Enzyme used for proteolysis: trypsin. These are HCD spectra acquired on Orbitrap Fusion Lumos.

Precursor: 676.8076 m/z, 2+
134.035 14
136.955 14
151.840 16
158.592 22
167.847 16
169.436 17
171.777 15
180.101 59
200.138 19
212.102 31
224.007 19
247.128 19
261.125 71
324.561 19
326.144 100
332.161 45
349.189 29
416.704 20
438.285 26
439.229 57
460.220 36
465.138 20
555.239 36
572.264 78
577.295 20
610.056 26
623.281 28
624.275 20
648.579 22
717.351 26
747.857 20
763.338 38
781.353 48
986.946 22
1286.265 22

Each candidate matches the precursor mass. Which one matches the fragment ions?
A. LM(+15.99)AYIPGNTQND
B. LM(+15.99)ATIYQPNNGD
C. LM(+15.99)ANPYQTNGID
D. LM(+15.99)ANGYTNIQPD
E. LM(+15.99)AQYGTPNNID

(E)
Count of matched b and y ions: 2 for A, 2 for B, 3 for C, 2 for D and 7 for E.

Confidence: 0.99
Peak identities:
247.128 → y2
261.125 → b2
326.144 → int(PNN)
332.161 → b3
439.229 → int(PNNI)
460.220 → b4
555.239 → y5-NH3
572.264 → y5
623.281 → b5
717.351 → b7-CH4SO
763.338 → b7-H2O
781.353 → b7